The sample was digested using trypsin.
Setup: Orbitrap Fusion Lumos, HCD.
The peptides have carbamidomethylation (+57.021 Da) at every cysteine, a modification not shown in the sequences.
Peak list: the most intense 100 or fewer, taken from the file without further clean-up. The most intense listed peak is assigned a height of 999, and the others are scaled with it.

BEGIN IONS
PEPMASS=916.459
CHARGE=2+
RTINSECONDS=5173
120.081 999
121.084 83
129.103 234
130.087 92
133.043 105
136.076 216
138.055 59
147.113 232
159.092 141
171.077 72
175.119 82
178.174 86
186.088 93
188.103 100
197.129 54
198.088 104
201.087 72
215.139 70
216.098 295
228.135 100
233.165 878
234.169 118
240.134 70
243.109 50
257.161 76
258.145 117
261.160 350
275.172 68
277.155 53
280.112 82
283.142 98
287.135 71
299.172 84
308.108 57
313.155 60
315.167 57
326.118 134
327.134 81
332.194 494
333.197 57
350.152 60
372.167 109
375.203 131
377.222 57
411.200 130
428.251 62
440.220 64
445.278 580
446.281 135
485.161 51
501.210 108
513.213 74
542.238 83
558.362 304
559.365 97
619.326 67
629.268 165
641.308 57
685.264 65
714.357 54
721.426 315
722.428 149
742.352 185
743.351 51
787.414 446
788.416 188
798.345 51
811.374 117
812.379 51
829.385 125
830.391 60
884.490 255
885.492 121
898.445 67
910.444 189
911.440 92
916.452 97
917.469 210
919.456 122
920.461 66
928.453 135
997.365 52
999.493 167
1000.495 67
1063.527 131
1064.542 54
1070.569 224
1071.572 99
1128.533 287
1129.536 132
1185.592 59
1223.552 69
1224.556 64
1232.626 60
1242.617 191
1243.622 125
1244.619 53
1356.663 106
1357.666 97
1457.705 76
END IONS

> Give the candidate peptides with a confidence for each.
FLNTNGDWYYILGQK
Est. probability: 99%

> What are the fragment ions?
120.08 = imm. F; 121.08 = imm. F 13C; 129.10 = y1-H2O; 130.09 = y1-NH3; 136.08 = imm. Y; 147.11 = y1; 159.09 = imm. W; 186.09 = int. GQ; 188.10 = int. NT-CO; 198.09 = int. NT-H2O; 216.10 = int. NT; 228.14 = int. LN; 233.17 = a2; 234.17 = a2 13C; 257.16 = y2-H2O; 258.15 = y2-NH3; 261.16 = b2; 275.17 = y2; 277.16 = int. YI; 299.17 = int. LGQ; 315.17 = y3-NH3; 327.13 = int. YY; 332.19 = y3; 333.20 = y3 13C; 350.15 = int. WY; 375.20 = b3; 428.25 = y4-NH3; 440.22 = int. YYI; 445.28 = y4; 446.28 = y4 13C; 513.21 = int. WYY; 558.36 = y5; 559.37 = y5 13C; 721.43 = y6; 722.43 = y6 13C; 884.49 = y7; 885.49 = y7 13C; 916.45 = parent++; 1070.57 = y8; 1071.57 = y8 13C; 1185.59 = y9; 1242.62 = y10; 1243.62 = y10 13C; 1244.62 = y10 13C2; 1356.66 = y11; 1357.67 = y11 13C; 1457.71 = y12

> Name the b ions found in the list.
b2 and b3.

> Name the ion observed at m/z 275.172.
m/z 275.172 is assigned as y2, that is, the last 2 residues (QK), charge 1+.

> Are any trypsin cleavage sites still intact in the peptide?
Count: 0.